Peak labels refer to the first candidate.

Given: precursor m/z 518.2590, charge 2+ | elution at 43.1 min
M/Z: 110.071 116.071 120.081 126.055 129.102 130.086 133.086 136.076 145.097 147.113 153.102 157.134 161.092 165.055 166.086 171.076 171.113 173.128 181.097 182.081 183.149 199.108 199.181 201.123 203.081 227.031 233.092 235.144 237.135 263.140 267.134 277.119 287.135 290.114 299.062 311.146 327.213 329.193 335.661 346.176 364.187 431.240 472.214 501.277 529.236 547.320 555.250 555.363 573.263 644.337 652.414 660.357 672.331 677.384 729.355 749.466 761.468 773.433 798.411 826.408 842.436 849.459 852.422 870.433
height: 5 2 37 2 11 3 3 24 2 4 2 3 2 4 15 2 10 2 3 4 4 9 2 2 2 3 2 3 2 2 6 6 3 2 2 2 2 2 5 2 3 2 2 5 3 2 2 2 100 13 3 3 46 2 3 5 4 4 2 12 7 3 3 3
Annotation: y1 = 166.086, y2 = 267.134, y3 = 364.187, b3 = 329.193, b5 = 573.263, b5²⁺ = 287.135, b6 = 672.331, b8 = 870.433, y3-H2O = 346.176, b5-H2O = 555.250, b8-H2O = 852.422, a2 = 145.097, a6 = 644.337, a8 = 842.436, internal PT-CO = 171.113, internal PT-H2O = 181.097, internal PT = 199.108, internal ARED = 472.214, immonium F = 120.081
Possible sequences:
#1 TAREDVPTF (confidence 99%)
Molecular formula: C45H70N12O16
Matched intensity: 62%
Bond coverage: 5 of 8
Source protein: Rap1 GTPase-activating protein 2 (RAP1GAP2, Q684P5)
Position in protein: 404-412
Order not shown by the fragments: T1-R3, E4-D5

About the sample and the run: The sample is from Homo sapiens. Recorded for this sample: material: lung tumor tissue; clinical group: non-small cell lung carcinoma; extract: MHC class I immunoprecipitation (W6/32), eluted peptides. Digestion: none; peptides measured without protease treatment. The mass spectrometer was orbitrap.